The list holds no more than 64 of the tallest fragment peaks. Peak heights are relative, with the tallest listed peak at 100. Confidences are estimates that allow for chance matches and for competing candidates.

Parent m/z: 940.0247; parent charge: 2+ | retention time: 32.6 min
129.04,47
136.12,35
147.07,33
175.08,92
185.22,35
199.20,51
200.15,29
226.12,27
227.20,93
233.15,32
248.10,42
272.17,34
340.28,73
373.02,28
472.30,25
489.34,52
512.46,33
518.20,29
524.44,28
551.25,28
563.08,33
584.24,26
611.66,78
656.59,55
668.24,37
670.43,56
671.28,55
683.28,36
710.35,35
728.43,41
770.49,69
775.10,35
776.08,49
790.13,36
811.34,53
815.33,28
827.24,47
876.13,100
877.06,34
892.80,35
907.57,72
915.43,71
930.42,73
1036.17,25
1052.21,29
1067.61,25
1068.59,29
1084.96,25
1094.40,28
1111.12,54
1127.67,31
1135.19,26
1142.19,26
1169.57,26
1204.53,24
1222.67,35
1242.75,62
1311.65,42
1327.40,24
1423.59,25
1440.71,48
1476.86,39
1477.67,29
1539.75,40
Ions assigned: y1-H2O = 129.04, immonium Y = 136.12, y1 = 147.07, a2 = 199.20, b2 = 227.20, y2 = 248.10, b3 = 340.28, y4 = 524.44, y11²⁺ = 656.59, b6 = 683.28, y6 = 710.35, y13²⁺ = 770.49, y7 = 811.34, y14²⁺ = 827.24, y9 = 1067.61, b9 = 1068.59, b10 = 1169.57, y11 = 1311.65, y12-NH3 = 1423.59, y12 = 1440.71, y13 = 1539.75
Peptide call: LLIVEDEKKTGEYLTK - 0.75; ILIVEDEKKTGEYLTK - 0.25
Leucine and isoleucine cannot be told apart here.

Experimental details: Protease: trypsin. Fragmentation was carried out by HCD, with Orbitrap Fusion as the instrument. The fragment scans are low resolution (about ±0.5 m/z).